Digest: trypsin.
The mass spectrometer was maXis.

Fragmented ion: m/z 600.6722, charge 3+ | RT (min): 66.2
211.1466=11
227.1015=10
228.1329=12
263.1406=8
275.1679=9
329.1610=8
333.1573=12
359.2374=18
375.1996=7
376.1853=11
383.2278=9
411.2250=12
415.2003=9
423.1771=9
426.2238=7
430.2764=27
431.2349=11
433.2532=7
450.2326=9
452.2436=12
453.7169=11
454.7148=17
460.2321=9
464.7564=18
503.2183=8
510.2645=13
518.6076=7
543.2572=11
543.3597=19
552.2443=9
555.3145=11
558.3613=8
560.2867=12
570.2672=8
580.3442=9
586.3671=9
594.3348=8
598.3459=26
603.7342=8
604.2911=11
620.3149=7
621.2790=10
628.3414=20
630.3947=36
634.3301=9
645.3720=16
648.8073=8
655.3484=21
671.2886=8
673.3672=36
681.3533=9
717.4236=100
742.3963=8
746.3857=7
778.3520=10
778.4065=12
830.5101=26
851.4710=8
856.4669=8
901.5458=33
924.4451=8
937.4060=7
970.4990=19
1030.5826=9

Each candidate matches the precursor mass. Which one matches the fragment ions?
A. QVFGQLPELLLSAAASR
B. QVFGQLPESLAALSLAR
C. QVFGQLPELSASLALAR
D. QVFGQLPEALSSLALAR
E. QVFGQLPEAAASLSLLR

D
In terms of matched b and y ions, the counts are 6 for A, 8 for B, 10 for C, 13 for D and 8 for E.

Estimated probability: 99%
Fragment matches: 227.1015 (internal PE) | 228.1329 (b2) | 333.1573 (internal FGQ) | 359.2374 (y3) | 375.1996 (b3) | 411.2250 (internal LPEA) | 415.2003 (b4-NH3) | 430.2764 (y4) | 543.2572 (b5-NH3) | 543.3597 (y5) | 555.3145 (y11-H2O 2+) | 560.2867 (b5) | 630.3947 (y6) | 645.3720 (a6) | 655.3484 (b6-H2O) | 673.3672 (b6) | 717.4236 (y7) | 830.5101 (y8) | 901.5458 (y9) | 970.4990 (b9) | 1030.5826 (y10)